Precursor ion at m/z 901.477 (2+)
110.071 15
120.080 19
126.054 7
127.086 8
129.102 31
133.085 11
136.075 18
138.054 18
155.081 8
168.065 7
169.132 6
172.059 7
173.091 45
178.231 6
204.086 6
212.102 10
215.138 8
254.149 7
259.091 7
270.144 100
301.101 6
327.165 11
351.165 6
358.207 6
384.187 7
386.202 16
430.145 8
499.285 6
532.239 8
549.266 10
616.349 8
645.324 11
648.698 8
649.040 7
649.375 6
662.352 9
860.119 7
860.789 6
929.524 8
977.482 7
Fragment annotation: 173.09 (y2 +PG), 270.14 (y3 +P), 327.17 (y4 +G), 384.19 (y5 +G), 215.14 (b2 +IT), 386.20 (b4 +GN), 499.29 (b5 +I), 662.35 (b6 +Y), 155.08 (y2-H2O), 254.15 (b3-H2O), 645.32 (b6-NH3), 358.21 (a4), 212.10 (int(GGP)), 136.08 (imm. Y)
Candidates, best first:
- ITGNIYIYNGPVLGGPPG	high
Modified residues: none; Molecular formula: C84H128N20O24; Monoisotopic mass: 1800.9410 Da; Protein: Tumor necrosis factor receptor superfamily member 3 (LTBR, P36941); Protein positions: 357-374; Organism: Homo sapiens; Precursor neutral mass: 1800.939 Da; Order not shown by the fragments: I1-T2, G3-N4, I7-L13, P17-G18

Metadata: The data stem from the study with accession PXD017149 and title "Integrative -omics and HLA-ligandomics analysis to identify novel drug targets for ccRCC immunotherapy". The analysed material came from Homo sapiens. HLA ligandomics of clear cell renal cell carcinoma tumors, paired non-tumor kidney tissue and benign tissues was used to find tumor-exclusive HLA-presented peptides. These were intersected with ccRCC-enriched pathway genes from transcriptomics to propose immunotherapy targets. Sample details: material: tumor tissue; clinical group: clear cell renal cell carcinoma; extract: HLA class II peptides (Tü39 and L243 immunoprecipitation). Data were acquired on peptides that had not been treated with a protease. The measurements used LTQ Orbitrap as the mass spectrometer and HCD for fragmentation.